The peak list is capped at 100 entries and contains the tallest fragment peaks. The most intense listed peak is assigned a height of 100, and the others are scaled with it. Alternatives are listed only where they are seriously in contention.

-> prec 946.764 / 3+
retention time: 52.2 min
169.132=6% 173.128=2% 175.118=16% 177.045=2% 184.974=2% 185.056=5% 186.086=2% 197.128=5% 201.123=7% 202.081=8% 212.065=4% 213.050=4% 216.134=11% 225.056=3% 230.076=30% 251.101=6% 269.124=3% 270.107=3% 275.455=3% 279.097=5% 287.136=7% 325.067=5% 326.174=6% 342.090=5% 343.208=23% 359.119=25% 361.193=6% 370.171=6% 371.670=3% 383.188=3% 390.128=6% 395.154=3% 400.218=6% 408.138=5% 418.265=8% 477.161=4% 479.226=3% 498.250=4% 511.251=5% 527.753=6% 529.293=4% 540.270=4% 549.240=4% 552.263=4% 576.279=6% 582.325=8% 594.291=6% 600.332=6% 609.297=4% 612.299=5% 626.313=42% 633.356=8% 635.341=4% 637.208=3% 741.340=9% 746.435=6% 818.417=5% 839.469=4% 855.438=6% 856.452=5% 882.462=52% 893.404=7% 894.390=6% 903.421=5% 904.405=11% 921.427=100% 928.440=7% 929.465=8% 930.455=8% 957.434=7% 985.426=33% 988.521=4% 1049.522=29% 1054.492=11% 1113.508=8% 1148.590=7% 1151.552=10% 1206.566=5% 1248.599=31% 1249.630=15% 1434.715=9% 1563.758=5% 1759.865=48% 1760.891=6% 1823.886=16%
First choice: NDEYDYSKPVEGQTVKPM[Oxidation]DQHWR (secure)
Molecular formula: C123H180N34O42S | Bonds covered: 10 of 22 | Source protein: succinate dehydrogenase (g.20517, A0A1B6EZ12) | Position in protein: 261-283 | Observed mass: 2837.270 Da | Residues whose order the peaks leave open: N1-D2, Y4-D5, Y6-K8, P9-K16, P17-M18
Matched peaks: {"175.118": "y1 +R", "361.193": "y2 +W", "498.250": "y3 +H", "626.313": "y4 +Q", "741.340": "y5 +D", "985.426": "y7 +PM[Oxidation]", "1823.886": "y15", "230.076": "b2 +ND", "359.119": "b3 +E", "637.208": "b5 +YD", "921.427": "y7-CH4SO", "1049.522": "y8-CH4SO", "1148.590": "y9-CH4SO", "1249.630": "y10-CH4SO", "1434.715": "y12-CH4SO", "1563.758": "y13-CH4SO", "212.065": "b2-H2O", "213.050": "b2-NH3", "342.090": "b3-NH3", "202.081": "a2", "269.124": "int. GQT-H2O", "287.136": "int. GQT", "383.188": "int. PVEG", "390.128": "int. DEY-H2O", "408.138": "int. DEY", "511.251": "int. PVEGQ", "612.299": "int. PVEGQT"}

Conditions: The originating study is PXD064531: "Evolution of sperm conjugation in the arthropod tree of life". Experimental condition: organism: Cuerna striata; material: spermatostyles (pooled from several males); extract: SDS-PAGE gel slice, in-gel tryptic digest; fraction: gel slice 3. Cleavage enzyme: trypsin. MS/MS acquired on Orbitrap Fusion Lumos.